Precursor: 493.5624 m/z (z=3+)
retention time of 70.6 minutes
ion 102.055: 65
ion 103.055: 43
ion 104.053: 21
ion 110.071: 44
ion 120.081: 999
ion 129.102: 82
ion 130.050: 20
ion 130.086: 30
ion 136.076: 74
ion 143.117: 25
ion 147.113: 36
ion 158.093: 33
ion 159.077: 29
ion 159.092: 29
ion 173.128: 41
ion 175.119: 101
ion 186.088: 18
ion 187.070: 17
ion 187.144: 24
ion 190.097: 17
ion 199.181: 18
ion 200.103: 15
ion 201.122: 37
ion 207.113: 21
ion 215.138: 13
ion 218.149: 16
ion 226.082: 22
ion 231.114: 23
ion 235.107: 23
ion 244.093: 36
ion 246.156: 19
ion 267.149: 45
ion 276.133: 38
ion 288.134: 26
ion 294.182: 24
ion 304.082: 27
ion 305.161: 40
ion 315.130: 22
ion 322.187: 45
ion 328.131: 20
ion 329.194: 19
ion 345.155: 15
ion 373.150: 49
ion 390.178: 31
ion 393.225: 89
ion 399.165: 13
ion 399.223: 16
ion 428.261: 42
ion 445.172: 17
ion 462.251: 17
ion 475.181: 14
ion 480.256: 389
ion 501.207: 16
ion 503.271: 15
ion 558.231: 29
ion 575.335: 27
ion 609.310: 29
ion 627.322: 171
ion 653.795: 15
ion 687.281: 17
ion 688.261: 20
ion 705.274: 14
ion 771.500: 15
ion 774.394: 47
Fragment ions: y1 = 175.119 | y2 = 322.187 | y3 = 393.225 | y4 = 480.256 | y5 = 627.322 | y6 = 774.394 | b2 = 244.093 | y1-17 = 158.093 | y2-17 = 305.161 | y4-18 = 462.251 | y5-18 = 609.310 | b2-18 = 226.082 | b3-18 = 373.150 | b4-18 = 501.207 | b5-18 = 558.231 | b6-17 = 688.261 | a1 = 102.055 | internal SA = 159.077 | internal QG = 186.088 | internal GE = 187.070 | internal FS-28 = 207.113 | internal FS = 235.107 | internal FQ = 276.133 | internal QGE = 315.130 | internal NFQ = 390.178 | Imm-F = 120.081
Top candidate: ENFQGEFFSAFR (confidence 0.99)
Calculated mass: 1477.6626 Da | Precursor mass error: +1.9 ppm | Intensity explained: 70% | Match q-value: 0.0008 | Neutral mass: 1477.665 Da | Order not shown by the fragments: E1-N2, F3-E6

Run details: Derived from Maribacter sp. MAR_2009_72. Sample details: strain: MAR_2009_72 (DSM 29384); material: cells; medium: HaHa_100V with 0.3 g/L casamino acids; treatment: galactose; dose: 2 g/L; time: harvest at OD600 0.25. The digesting enzyme was trypsin. Fragmentation was carried out by HCD, with Q Exactive HF as the instrument.